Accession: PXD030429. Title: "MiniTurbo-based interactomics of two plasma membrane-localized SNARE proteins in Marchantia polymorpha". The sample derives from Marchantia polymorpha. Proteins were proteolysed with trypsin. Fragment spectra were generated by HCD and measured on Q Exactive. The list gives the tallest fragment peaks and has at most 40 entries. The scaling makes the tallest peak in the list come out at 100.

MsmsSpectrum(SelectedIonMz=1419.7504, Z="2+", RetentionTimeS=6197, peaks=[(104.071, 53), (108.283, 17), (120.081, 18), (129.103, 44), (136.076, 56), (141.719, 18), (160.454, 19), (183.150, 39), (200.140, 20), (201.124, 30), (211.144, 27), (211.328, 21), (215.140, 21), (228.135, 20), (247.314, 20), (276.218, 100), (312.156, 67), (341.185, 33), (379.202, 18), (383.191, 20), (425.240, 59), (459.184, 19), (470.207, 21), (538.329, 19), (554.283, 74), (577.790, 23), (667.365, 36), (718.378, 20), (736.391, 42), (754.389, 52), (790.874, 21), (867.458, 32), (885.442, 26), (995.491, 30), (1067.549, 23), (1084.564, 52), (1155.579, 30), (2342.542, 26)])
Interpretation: IPVDLESIMPLQSFLAPVEANKENIA
Match probability: 0.90
Mods: none; Theoretical neutral mass: 2837.4885 Da; Share of listed intensity explained: 43%; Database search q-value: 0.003; Protein: Sec23/Sec24 trunk domain-containing protein (AXG93_4601s1180, A0A176VYY2); Peptide ends: one end was not made by the enzyme
Fragment matches: 120.081 = immonium F | 183.150 = a2 | 211.144 = b2 | 312.156 = int. PVD | 425.240 = b4 | 538.329 = b5 | 554.283 = int. PVDLE | 667.365 = b6 | 736.391 = b7-H2O | 754.389 = b7 | 1067.549 = y10-NH3 | 1084.564 = y10 | 1155.579 = y11